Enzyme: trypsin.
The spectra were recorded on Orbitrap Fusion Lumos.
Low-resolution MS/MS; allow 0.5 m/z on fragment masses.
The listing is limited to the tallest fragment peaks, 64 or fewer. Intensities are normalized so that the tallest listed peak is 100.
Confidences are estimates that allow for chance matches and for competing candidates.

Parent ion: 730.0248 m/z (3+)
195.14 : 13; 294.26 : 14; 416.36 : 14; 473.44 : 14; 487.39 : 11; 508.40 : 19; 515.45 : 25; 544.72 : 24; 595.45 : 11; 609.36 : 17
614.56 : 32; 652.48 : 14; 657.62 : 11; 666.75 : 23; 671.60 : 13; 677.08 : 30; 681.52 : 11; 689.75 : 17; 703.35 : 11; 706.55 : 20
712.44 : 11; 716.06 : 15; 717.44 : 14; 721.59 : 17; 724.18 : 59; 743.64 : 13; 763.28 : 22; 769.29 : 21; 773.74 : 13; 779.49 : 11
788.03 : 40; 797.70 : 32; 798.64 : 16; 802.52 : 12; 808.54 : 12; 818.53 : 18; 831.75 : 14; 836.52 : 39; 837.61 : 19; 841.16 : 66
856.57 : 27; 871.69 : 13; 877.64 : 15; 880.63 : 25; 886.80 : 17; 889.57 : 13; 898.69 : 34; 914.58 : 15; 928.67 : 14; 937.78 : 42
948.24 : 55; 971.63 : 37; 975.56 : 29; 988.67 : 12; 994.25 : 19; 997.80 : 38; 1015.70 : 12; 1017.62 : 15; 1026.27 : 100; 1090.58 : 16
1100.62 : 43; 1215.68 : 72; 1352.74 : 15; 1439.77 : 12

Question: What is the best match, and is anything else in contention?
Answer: HGVVDSGPSHDEDELVVAVAR
P(correct): 99%
Other candidates: none found

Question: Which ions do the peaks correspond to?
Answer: {"b2": 195.14, "b3": 294.26, "y4": 416.36, "b10++": 487.39, "b5": 508.40, "y5": 515.45, "b11++": 544.72, "b6": 595.45, "b12++": 609.36, "y6": 614.56, "b7": 652.48, "b13++": 666.75, "y12++": 677.08, "prec-H2O+++": 724.18, "y14++": 769.29, "b15++": 788.03, "y15++": 797.70, "b9-H2O": 818.53, "b9": 836.52, "y16++": 841.16, "y8": 856.57, "y17-H2O++": 889.57, "y17++": 898.69, "y18++": 948.24, "y9": 971.63, "y19-H2O++": 988.67, "y19++": 997.80, "y20++": 1026.27, "y10": 1100.62, "y11": 1215.68, "y12": 1352.74, "y13": 1439.77}